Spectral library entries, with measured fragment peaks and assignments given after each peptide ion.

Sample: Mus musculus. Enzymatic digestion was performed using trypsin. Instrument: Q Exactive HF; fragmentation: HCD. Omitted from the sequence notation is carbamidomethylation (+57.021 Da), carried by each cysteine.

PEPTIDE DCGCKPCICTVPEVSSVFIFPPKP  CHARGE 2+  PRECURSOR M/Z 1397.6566
103.021: 2
118.998: 4
129.102: 15
134.993: 3
176.019: 4
178.053: 9
195.112: 3 internal PP
203.018: 4
210.025: 10
212.041: 5
217.133: 2 internal FP-CO
218.059: 2 internal CG
226.155: 14 y(2)-H2O
242.076: 3
244.165: 4 y(2)
245.128: 3 internal FP
271.121: 2
276.064: 7 b(2)
289.131: 7 internal CK
323.206: 52 y(3)-H2O
326.169: 4 internal VPE
333.084: 4 b(3)
341.219: 8 y(3)
346.152: 5 internal GCK
350.111: 12
371.173: 3 internal PCI
402.104: 3
438.270: 100 y(4)
465.119: 7 a(4)
470.274: 4 internal FPPK
493.114: 16 b(4)
581.290: 3
585.339: 14 y(5)
621.209: 4 b(5)
731.316: 3 internal PCICTV
822.299: 4
823.307: 6
845.482: 5 y(7)
859.430: 4
935.389: 3
936.392: 6
937.380: 3
991.374: 8 b(8)
992.365: 2
1006.507: 2
1049.472: 2
1118.624: 3 y(10)
1323.514: 2
1334.501: 3 b(11)-NH3
1335.488: 2
1340.635: 2
1351.522: 16 b(11)
1353.514: 4
1389.134: 2 precursor-NH3++
1443.780: 21 y(13)
1736.805: 2
1803.922: 3 y(16)
1804.892: 3
2174.122: 7
2175.053: 8
2176.086: 4
2357.033: 4 b(20)
2357.986: 5
2385.058: 2
How sure: 99%

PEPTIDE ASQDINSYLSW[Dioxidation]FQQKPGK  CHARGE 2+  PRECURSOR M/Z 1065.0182
101.071: 21 imm(Q)
129.102: 19 y(1)-H2O
136.075: 4 imm(Y)
141.102: 6
147.113: 9 y(1)
159.077: 5 b(2)
169.097: 8
178.053: 8
203.019: 5
204.134: 12 y(2)
210.025: 9
216.098: 6 internal SQ
228.134: 7 internal IN
239.148: 5
240.132: 4
244.092: 26 internal QD
257.160: 6 internal QK
266.149: 11
269.124: 6 b(3)-H2O
283.176: 5 y(3)-H2O
287.134: 5 b(3)
301.186: 100 y(3)
329.182: 7
331.124: 14 internal SQD
337.223: 7
357.177: 6 internal QDI
365.142: 4
365.219: 8
384.149: 7 b(4)-H2O
402.161: 58 b(4)
429.281: 26 y(4)
470.228: 6
487.250: 17 a(5)
497.235: 10 b(5)-H2O
498.231: 4
515.246: 15 b(5)
557.340: 9 y(5)
581.233: 4 internal SW[Dioxidation]FQ
629.285: 5 b(6)
668.371: 5 y(6)-NH3
685.401: 6 y(6)
709.291: 4
716.317: 6 b(7)
722.824: 22
822.377: 4
832.471: 10 y(7)
861.370: 4 b(8)-H2O
862.354: 5 b(8)-NH3
864.443: 4 y(14)++
864.931: 4
879.391: 6 b(8)
882.435: 6
1020.547: 4
1029.507: 5 y(17)++
1033.509: 5 y(8)-NH3
1050.540: 7 y(8)
1056.508: 7 precursor-NH3++
1137.565: 29 y(9)
1250.649: 18 y(10)
1413.710: 11 y(11)
1444.639: 9 b(12)
1500.747: 13 y(12)
1614.785: 16 y(13)
1763.841: 5
How sure: 90%